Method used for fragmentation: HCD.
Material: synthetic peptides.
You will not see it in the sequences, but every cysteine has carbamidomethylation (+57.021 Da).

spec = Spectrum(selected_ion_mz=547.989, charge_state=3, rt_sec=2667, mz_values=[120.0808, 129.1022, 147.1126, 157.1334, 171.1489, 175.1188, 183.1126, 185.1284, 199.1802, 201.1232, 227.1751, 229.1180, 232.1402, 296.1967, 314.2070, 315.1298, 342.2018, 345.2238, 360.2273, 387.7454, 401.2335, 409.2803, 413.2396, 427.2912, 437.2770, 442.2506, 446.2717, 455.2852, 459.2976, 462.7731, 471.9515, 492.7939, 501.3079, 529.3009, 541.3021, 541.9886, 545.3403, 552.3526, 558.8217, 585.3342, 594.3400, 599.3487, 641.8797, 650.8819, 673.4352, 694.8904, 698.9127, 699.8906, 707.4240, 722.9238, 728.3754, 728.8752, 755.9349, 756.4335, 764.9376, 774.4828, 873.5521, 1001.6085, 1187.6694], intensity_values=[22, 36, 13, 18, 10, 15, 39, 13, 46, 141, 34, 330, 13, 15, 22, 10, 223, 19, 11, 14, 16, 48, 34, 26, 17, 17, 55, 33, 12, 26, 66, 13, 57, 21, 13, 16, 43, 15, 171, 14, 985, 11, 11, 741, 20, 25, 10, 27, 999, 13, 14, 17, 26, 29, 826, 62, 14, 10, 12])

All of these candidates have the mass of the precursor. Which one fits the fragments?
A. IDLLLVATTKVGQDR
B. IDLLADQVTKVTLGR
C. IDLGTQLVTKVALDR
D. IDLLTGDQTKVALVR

B fits best.

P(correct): 99%
What each peak is: internal LA-CO 157.1334; y1+ 175.1188; internal LA 185.1284; internal LL-CO 199.1802; a2+ 201.1232; internal LL 227.1751; b2+ 229.1180; y2+ 232.1402; a3+ 314.2070; internal ADQ 315.1298; b3+ 342.2018; y3+ 345.2238; y7++ 387.7454; internal DLLA 413.2396; a4+ 427.2912; y8++ 437.2770; y4+ 446.2717; b4+ 455.2852; y13+++ 471.9515; y9-NH3++ 492.7939; y9++ 501.3079; precursor-H2O+++ 541.9886; y5+ 545.3403; y10++ 558.8217; y11-H2O++ 585.3342; y11++ 594.3400; y12-H2O++ 641.8797; y12++ 650.8819; y6+ 673.4352; y13-NH3++ 698.9127; y13++ 707.4240; y14-H2O++ 755.9349; y14-H2O++ isotope 756.4335; y14++ 764.9376; y7+ 774.4828; y8+ 873.5521; y9+ 1001.6085; y11+ 1187.6694